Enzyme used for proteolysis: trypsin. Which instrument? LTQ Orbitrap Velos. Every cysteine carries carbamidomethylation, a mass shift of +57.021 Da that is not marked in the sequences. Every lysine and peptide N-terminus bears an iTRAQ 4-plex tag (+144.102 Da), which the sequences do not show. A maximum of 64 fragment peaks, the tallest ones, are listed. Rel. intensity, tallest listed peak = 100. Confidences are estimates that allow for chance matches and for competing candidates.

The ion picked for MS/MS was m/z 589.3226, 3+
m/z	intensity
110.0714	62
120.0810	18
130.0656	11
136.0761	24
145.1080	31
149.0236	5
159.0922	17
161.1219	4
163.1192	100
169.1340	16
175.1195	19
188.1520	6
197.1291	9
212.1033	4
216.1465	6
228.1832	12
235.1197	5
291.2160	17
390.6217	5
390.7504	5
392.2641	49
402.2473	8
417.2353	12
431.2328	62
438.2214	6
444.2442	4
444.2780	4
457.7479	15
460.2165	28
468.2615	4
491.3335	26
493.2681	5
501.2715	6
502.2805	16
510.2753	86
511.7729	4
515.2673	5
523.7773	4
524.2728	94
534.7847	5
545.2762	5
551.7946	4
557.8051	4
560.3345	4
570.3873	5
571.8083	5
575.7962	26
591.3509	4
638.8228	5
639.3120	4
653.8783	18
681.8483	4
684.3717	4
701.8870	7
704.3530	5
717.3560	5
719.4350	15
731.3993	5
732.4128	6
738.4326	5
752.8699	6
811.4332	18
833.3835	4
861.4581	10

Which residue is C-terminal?
Lysine, K.

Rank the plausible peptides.
  AEDKEWMPVTK (prob. 99%)

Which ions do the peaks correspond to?
ion	m/z
y1 +K	291.2160
y2 +T	392.2641
y3 +V	491.3335
y8²⁺	653.8783
b1 +A	216.1465
b3 +ED	460.2165
b4 +K	732.4128
b5 +E	861.4581
b5²⁺	431.2328
b6²⁺ +W	524.2728
b6-H2O²⁺	515.2673
a1	188.1520
imm. W	159.0922
tag ion	145.1080

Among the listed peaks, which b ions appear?
b1, b3, b4, b5 and b6.

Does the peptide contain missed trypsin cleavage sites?
1, after K4.